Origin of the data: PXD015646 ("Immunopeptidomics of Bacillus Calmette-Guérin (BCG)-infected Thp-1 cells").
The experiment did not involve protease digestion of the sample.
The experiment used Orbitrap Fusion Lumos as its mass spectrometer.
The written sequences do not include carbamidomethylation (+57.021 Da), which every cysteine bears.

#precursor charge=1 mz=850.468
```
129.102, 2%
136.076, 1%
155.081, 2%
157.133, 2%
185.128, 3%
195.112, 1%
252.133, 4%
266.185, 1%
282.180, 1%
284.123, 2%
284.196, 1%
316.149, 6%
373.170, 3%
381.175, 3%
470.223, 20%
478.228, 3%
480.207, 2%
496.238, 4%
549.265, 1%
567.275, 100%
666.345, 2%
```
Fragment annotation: 155.08 -> int PG, 157.13 -> a2, 185.13 -> b2, 195.11 -> int PP, 252.13 -> int PPG, 284.12 -> int GPE, 284.20 -> b3, 316.15 -> y3, 373.17 -> y4, 381.18 -> int PGPE, 470.22 -> y5, 478.23 -> int PPGPE, 549.27 -> y6-18, 567.28 -> y6, 666.35 -> y7
Assignment: AIVPPGPEA (very strong, 99%)
Mods: none | Formula: C39H63N9O12 | Monoisotopic mass: 849.4596 Da | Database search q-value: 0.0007 | Source protein: KH domain-containing RNA-binding protein QKI (QKI, Q96PU8) | Location: 273-281 | Observed mass: 849.461 Da